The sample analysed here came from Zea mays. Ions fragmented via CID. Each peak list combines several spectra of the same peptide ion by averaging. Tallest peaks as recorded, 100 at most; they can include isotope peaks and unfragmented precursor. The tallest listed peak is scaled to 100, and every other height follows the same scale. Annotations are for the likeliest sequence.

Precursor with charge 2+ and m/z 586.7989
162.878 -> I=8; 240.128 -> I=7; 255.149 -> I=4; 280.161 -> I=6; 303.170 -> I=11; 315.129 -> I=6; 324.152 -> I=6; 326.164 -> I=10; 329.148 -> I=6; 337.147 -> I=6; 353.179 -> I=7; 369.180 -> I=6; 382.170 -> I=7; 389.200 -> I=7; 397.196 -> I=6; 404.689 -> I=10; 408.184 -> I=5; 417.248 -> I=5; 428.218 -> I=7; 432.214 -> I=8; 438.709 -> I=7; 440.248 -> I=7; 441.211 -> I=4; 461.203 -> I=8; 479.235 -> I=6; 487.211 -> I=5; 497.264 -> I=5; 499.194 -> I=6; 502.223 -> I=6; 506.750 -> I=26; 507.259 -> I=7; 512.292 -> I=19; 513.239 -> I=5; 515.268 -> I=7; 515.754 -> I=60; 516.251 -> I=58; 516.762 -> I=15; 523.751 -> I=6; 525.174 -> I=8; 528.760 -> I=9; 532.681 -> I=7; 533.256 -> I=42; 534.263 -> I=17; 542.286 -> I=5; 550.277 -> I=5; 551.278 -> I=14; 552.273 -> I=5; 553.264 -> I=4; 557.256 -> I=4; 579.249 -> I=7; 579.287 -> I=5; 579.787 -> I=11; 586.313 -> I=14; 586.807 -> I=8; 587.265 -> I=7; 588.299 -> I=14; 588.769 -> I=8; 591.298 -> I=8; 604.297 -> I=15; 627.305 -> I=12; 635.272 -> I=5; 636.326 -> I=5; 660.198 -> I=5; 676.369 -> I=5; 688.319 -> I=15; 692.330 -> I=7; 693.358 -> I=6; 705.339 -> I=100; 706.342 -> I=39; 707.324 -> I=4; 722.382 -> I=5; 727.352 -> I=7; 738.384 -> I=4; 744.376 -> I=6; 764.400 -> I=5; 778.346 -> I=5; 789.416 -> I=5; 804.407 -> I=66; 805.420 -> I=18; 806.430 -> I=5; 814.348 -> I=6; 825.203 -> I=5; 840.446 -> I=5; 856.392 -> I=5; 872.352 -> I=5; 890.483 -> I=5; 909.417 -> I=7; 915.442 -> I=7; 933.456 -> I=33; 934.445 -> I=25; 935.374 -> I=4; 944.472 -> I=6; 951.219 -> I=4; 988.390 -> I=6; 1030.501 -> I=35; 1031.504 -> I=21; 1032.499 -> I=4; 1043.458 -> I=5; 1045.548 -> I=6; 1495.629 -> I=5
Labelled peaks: y2 +QR at 303.170; y3 +E at 432.214; y4 +T at 533.256; y5 +A at 604.297; y6 +T at 705.339; y6 2+ at 353.179; y7 +V at 804.407; y8 +E at 933.456; y9 +P at 1030.501; y9 2+ at 515.754; y10 2+ +A at 551.278; b3 +AAP at 240.128; b4 +E at 369.180; y4-H2O at 515.268; y6-NH3 at 688.319; y8-H2O at 915.442; y9-H2O 2+ at 506.750; y9-NH3 2+ at 507.259; y10-H2O 2+ at 542.286; internal-PEV at 326.164; internal-APEV at 397.196; y9 2+ iso1 at 516.251; y9 2+ iso2 at 516.762; y4 iso1 at 534.263; y6 iso1 at 706.342; y7 iso1 at 805.420; y7 iso2 at 806.430; y8 iso1 at 934.445; y9 iso1 at 1031.504; y9 iso2 at 1032.499
Candidate: AAPEVTATEQR [99%]
Modifications: none
Share of listed intensity explained: 60%
Cleavages seen: 9 of 10